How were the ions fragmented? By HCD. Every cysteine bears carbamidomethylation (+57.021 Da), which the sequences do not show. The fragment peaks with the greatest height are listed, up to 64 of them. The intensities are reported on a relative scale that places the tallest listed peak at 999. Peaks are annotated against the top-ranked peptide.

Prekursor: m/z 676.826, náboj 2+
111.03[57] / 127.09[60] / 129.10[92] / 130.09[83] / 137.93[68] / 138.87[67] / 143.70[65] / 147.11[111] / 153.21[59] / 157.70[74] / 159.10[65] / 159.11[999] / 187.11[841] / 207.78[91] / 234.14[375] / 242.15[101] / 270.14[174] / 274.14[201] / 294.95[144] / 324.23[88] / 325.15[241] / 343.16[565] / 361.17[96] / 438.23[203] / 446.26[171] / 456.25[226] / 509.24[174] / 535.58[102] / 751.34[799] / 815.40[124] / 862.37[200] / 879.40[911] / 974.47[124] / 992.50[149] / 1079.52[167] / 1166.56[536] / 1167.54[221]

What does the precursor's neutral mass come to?
1351.637 Da, where the mass equals 2 times (m/z − 1.00728).

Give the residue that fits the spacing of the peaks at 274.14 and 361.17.
A residue mass of 87.03, that of serine (S), matches the observed gap of 87.03.

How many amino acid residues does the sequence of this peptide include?
The peptide has 12 residues.

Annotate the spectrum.
129.10 y1-H2O; 130.09 y1-NH3; 147.11 y1; 159.11 a2; 187.11 b2; 234.14 y2; 274.14 b3; 343.16 b4-H2O; 361.17 b4; 456.25 b5-H2O; 509.24 y4; 751.34 y6; 815.40 y7-CH4SO; 862.37 y7-NH3; 879.40 y7; 974.47 y8-H2O; 992.50 y8; 1079.52 y9; 1166.56 y10

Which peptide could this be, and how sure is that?
1. SVSSIQNQM(+15.99)QSK, probability 99%

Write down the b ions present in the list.
b2, b3 and b4.

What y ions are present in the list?
y1, y2, y4, y6, y7, y8, y9 and y10.